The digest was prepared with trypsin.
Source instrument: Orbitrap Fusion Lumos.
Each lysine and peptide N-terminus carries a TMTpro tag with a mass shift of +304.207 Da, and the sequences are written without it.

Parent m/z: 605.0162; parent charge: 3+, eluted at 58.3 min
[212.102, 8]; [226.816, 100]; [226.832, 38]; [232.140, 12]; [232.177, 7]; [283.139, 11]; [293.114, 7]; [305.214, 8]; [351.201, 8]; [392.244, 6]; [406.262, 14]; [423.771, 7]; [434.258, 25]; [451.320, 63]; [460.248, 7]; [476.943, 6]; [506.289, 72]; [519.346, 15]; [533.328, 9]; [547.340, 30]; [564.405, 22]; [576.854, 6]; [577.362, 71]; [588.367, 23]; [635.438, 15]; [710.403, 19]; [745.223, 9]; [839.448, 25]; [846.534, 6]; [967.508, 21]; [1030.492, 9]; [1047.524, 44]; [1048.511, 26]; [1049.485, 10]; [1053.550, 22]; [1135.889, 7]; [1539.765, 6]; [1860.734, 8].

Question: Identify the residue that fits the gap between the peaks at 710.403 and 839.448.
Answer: Here the gap is 129.045, a match for glutamate (E) with its residue mass of 129.043.

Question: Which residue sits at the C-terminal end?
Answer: K = lysine.

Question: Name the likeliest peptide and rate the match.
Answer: EIYEQPNAIK
Match confidence: firm, 99%
Also possible: -

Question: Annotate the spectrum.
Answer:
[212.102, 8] unassigned; [226.816, 100] unassigned; [226.832, 38] unassigned; [232.140, 12] unassigned; [232.177, 7] unassigned; [283.139, 11] int(PNA); [293.114, 7] unassigned; [305.214, 8] tag ion; [351.201, 8] unassigned; [392.244, 6] unassigned; [406.262, 14] a1; [423.771, 7] y5++; [434.258, 25] b1; [451.320, 63] y1; [460.248, 7] unassigned; [476.943, 6] unassigned; [506.289, 72] unassigned; [519.346, 15] a2; [533.328, 9] unassigned; [547.340, 30] b2; [564.405, 22] y2; [576.854, 6] unassigned; [577.362, 71] unassigned; [588.367, 23] unassigned; [635.438, 15] y3; [710.403, 19] b3; [745.223, 9] unassigned; [839.448, 25] b4; [846.534, 6] y5; [967.508, 21] b5; [1030.492, 9] unassigned; [1047.524, 44] b6-NH3; [1048.511, 26] unassigned; [1049.485, 10] unassigned; [1053.550, 22] unassigned; [1135.889, 7] unassigned; [1539.765, 6] unassigned; [1860.734, 8] unassigned.

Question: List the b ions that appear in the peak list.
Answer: b1, b2, b3, b4 and b5.

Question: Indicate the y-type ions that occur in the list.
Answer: y1, y2, y3 and y5.

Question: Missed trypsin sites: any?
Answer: No missed cleavages.

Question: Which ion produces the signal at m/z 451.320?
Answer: m/z 451.320 corresponds to y1, i.e. the last residue (K), charge 1+.